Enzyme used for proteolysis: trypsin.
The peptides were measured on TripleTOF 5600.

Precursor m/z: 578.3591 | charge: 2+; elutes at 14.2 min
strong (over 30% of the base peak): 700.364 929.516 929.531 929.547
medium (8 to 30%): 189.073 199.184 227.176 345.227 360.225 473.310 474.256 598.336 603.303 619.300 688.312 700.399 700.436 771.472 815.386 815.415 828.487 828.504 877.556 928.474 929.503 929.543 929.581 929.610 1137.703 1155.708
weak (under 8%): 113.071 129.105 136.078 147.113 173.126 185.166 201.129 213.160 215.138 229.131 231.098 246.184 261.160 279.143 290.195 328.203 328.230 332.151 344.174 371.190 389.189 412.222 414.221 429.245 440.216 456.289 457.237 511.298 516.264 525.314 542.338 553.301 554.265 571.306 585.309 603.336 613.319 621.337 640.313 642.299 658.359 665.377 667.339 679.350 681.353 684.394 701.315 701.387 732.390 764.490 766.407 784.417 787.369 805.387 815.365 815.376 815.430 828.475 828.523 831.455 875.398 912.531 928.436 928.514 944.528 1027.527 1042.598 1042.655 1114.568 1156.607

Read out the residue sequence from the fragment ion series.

In neutral form, the 2+ precursor at m/z 578.3591 has a mass of 1154.704 Da.

y ladder (C-terminus first), start = water + proton (19.018):
y1 147.113: +128.095 = K
y2 246.184: +99.071 = V
y3 360.225: +114.041 = N
y4 473.310: +113.085 = L/I
y6 700.436: +227.126 = a gap, perhaps A + R, or L/I + N, or Q + V
y7 771.472: +71.036 = A
y8 828.487: +57.015 = G
y9 929.543: +101.056 = T
MH+ exceeds the last y ion by 226.17, corresponding to a mass that would fit L/I + L/I

b ions read from the N-terminal end; the starting point is a proton (1.007):
b2 227.176: +226.169 = a mass that would fit L/I + L/I
b(n) 456.289: +229.113 = a gap, perhaps Q + T

Together the steps give {226.169}TGA{227.126}LNVK, with each open stretch written as its mass. Each L may be isoleucine.

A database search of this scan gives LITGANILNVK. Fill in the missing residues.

226.169: LI, 226.168 by calculation
227.126: NI, 227.127 by calculation
The peptide's calculated mass is 1154.702 Da.

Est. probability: 0.99
What each peak is: y(1) 147.11, a(2) 199.18, b(2) 227.18, y(2) 246.18, y(3) 360.23, b(5) 456.29, y(4) 473.31, b(6)-NH3 553.30, y(6) 700.44, y(7) 771.47, y(8) 828.49, y(9) 929.54, parent 1155.71